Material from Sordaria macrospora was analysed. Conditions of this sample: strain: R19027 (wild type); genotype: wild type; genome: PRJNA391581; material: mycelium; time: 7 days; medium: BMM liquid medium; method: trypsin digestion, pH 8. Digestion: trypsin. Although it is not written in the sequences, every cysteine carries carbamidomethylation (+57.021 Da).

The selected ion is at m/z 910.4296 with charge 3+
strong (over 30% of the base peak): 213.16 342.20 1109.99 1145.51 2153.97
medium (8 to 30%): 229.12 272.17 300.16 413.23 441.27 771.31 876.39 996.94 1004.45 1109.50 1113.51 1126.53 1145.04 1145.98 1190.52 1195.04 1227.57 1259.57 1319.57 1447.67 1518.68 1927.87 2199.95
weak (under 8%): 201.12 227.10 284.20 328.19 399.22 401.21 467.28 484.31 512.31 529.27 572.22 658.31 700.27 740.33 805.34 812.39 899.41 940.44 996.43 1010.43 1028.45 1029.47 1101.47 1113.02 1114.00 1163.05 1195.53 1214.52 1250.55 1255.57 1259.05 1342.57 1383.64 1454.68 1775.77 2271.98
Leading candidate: LVEVAPESEEQAKEWQAM(+15.99)EQEPR (99%)
Elemental formula: C116H181N31O43S | Organism: Sordaria macrospora | Observed mass: 2728.267 Da | Order not fixed by the main ion series: L1-V2, P6-E7, S8-E9, E10-Q11, P22-R23
Fragment annotation: 213.16 b2, 272.17 y2, 300.16 internal-EVA, 328.19 internal-VEV, 342.20 b3, 399.22 internal-VEVA, 401.21 y3, 441.27 b4, 484.31 a5, 512.31 b5, 529.27 y4, 572.22 internal-PESEE, 658.31 y5, 700.27 internal-PESEEQ, 805.34 y6, 812.39 y7-CH4SO, 876.39 y7, 940.44 y8-CH4SO, 996.43 y16 2+, 1004.45 y8, 1109.50 y18 2+, 1126.53 y9-CH4SO, 1190.52 y9, 1250.55 y21-NH3 2+, 1255.57 y10-CH4SO, 1259.05 y21 2+, 1319.57 y10, 1447.67 y11, 1518.68 y12, 1775.77 y14, 1927.87 y16-CH4SO, 2153.97 y18-CH4SO, 2199.95 y18-H2O, 2271.98 y19-NH3